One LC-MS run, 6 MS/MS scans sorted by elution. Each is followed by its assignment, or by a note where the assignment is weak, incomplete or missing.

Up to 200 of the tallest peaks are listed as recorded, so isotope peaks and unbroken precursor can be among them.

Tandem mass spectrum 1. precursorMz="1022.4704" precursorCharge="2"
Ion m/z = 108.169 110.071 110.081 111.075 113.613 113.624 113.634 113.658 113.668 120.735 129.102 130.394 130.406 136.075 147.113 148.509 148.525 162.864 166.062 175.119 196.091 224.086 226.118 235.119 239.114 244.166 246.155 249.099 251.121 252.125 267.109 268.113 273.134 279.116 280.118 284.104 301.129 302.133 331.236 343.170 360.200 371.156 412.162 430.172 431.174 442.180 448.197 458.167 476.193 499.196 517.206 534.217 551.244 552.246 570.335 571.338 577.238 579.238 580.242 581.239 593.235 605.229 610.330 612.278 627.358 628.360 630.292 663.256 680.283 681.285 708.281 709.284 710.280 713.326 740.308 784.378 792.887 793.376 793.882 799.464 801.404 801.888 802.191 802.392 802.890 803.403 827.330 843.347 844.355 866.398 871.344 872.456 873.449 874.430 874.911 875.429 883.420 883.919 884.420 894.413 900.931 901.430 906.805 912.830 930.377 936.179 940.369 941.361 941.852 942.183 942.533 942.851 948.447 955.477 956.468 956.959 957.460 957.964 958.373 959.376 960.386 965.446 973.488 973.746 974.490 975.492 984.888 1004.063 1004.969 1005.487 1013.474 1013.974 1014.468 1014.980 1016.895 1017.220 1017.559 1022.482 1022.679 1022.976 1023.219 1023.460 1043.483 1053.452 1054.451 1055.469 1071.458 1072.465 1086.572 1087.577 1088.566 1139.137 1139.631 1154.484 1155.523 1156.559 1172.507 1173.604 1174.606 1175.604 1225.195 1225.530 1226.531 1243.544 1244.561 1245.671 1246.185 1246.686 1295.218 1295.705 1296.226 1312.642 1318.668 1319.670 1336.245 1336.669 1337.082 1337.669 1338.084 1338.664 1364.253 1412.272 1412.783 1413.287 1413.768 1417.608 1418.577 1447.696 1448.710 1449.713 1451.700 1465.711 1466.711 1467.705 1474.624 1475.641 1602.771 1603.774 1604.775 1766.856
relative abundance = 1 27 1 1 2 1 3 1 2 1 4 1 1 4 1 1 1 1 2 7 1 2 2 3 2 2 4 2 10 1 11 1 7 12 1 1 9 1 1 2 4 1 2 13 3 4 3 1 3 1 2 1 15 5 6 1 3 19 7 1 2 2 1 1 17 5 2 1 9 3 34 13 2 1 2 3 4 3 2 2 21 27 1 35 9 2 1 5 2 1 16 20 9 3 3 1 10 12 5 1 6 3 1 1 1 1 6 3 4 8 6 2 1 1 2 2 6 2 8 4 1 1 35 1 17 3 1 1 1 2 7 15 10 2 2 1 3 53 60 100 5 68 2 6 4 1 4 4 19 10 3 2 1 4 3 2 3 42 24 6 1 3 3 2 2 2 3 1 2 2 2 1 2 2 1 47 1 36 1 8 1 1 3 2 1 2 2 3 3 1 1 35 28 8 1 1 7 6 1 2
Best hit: none found

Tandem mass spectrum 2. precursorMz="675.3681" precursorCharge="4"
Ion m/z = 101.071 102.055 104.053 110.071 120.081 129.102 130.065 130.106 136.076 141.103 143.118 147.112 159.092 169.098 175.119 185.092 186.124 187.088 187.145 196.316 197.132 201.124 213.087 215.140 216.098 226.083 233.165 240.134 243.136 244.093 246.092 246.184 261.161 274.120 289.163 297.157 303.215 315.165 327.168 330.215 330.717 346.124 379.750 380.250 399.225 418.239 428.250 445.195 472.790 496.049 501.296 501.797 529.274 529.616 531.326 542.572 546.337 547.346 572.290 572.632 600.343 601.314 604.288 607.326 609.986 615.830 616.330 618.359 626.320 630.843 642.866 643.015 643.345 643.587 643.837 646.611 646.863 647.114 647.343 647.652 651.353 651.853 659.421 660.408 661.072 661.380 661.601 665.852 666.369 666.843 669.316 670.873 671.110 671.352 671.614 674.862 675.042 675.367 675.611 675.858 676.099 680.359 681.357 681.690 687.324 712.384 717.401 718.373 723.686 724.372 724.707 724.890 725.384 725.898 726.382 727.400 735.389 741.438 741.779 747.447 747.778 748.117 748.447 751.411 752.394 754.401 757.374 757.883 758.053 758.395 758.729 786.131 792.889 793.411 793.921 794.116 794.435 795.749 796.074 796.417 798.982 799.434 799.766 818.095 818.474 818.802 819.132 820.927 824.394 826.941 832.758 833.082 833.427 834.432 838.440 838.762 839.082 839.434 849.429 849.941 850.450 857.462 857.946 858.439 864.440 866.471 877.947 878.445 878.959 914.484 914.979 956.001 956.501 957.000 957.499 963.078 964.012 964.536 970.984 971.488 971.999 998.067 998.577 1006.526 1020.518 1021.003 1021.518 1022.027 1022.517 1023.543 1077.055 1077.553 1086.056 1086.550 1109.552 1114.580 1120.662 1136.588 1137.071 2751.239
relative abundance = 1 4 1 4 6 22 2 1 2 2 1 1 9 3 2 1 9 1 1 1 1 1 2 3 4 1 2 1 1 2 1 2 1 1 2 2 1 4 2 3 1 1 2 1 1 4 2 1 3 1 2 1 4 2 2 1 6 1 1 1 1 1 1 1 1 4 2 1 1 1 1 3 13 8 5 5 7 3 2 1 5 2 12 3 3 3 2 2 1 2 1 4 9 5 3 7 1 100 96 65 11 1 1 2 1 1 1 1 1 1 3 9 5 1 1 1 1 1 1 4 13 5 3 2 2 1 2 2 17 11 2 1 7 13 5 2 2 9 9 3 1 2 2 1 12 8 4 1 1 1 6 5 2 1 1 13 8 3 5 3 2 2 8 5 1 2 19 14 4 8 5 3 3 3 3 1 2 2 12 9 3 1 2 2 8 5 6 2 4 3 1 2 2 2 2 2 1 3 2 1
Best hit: no reliable match

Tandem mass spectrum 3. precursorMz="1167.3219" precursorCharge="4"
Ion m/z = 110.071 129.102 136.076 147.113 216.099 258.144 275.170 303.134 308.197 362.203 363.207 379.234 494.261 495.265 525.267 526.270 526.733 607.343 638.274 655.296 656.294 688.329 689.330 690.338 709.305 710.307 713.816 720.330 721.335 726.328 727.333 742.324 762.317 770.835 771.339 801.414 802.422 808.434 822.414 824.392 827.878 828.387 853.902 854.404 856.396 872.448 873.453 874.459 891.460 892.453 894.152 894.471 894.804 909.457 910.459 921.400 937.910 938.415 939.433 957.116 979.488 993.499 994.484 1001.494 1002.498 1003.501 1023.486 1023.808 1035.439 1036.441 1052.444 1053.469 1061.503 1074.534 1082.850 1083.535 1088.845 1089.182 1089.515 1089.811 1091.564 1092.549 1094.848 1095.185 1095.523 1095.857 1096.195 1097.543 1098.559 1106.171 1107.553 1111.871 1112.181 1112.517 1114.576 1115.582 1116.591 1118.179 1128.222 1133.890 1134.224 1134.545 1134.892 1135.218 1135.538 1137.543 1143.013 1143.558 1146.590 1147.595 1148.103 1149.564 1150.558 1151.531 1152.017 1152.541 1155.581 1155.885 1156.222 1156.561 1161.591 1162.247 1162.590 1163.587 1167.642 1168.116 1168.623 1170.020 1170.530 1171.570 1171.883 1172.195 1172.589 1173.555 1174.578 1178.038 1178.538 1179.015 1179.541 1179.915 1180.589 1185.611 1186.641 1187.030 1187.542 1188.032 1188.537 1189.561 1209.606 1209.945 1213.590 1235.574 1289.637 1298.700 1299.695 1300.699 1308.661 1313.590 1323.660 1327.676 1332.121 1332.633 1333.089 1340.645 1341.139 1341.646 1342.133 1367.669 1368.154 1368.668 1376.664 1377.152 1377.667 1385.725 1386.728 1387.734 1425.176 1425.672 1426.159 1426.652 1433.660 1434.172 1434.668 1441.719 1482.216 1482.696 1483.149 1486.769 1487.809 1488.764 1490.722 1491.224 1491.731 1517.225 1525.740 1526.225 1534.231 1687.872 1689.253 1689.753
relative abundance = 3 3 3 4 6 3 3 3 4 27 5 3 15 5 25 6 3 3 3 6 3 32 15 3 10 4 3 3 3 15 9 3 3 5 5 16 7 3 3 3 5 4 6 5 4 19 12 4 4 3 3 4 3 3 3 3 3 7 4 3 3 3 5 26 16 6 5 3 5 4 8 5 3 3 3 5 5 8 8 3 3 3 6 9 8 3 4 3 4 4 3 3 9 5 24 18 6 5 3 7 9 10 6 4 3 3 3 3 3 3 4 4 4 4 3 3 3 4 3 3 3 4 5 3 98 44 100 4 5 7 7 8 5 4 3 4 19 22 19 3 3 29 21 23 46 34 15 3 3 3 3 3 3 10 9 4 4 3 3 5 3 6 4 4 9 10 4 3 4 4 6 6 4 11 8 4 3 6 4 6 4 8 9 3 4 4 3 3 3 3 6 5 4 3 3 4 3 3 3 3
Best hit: unidentified

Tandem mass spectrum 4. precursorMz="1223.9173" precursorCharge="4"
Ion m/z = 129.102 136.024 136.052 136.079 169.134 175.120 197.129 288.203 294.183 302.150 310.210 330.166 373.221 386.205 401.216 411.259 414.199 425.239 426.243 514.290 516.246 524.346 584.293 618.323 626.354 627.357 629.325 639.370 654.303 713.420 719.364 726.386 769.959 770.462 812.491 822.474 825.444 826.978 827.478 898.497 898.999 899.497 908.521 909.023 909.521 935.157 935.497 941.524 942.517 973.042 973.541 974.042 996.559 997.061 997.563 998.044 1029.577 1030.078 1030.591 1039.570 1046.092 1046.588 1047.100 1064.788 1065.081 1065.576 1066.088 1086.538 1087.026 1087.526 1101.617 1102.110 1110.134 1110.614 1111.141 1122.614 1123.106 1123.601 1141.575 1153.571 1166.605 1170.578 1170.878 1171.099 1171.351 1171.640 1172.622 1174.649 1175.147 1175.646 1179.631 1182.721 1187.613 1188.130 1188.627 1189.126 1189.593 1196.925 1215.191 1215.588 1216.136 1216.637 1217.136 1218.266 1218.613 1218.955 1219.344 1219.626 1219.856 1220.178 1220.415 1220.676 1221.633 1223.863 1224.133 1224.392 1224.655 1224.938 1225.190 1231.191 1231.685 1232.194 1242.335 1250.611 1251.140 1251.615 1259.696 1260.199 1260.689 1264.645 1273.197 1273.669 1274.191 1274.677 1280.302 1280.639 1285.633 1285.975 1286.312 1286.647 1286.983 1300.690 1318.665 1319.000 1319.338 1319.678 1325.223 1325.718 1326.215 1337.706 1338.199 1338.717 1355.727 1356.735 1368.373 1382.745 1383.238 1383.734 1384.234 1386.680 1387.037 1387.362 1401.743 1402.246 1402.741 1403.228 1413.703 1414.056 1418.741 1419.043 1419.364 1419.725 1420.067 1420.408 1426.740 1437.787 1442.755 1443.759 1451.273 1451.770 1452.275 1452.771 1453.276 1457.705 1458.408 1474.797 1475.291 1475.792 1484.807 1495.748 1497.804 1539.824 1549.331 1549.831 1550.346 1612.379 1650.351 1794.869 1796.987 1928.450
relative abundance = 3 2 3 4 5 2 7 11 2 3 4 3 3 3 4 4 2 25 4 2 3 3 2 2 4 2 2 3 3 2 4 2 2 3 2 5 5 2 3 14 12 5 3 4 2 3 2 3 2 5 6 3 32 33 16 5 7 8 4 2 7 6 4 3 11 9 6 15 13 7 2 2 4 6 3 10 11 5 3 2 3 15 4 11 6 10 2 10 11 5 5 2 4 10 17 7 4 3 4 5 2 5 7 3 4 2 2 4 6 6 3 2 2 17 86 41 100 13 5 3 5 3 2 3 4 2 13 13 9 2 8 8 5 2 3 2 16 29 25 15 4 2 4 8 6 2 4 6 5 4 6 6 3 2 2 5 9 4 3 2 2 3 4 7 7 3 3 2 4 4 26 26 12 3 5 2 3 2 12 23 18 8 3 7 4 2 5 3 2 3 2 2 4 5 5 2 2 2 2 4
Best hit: unassigned

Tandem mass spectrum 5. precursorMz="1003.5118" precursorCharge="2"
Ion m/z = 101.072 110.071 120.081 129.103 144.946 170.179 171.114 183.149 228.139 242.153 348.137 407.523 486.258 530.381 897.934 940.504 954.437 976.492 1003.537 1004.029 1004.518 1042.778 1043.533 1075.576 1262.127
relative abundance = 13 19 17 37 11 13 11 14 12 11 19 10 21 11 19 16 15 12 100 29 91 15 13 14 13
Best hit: unassigned

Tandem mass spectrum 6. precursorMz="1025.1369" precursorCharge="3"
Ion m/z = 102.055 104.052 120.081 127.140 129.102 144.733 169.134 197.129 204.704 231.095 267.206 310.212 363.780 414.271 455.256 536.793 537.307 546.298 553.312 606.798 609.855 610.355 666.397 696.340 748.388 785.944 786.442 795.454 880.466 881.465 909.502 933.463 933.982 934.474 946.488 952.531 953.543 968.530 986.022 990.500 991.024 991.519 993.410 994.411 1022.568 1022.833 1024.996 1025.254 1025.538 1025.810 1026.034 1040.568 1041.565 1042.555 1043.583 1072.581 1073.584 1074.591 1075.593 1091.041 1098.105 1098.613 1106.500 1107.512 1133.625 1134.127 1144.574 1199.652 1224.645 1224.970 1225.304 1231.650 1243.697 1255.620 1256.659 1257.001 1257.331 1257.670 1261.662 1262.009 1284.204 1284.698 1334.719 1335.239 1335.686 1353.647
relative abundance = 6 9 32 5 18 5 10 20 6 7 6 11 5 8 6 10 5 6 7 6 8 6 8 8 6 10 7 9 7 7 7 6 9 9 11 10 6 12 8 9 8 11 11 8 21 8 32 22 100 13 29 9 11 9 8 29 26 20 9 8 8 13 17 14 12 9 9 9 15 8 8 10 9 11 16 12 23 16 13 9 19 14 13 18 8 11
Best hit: no peptide assigned

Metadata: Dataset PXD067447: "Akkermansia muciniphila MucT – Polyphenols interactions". The sample derives from Akkermansia muciniphila ATCC BAA-835. Sample conditions: strain: MucT (ATCC BAA-835); material: cells; medium: basal medium; treatment: vehicle control; time: 12 h. Protease used: trypsin. The instrument in this experiment was Orbitrap Exploris 480; ions were fragmented by HCD.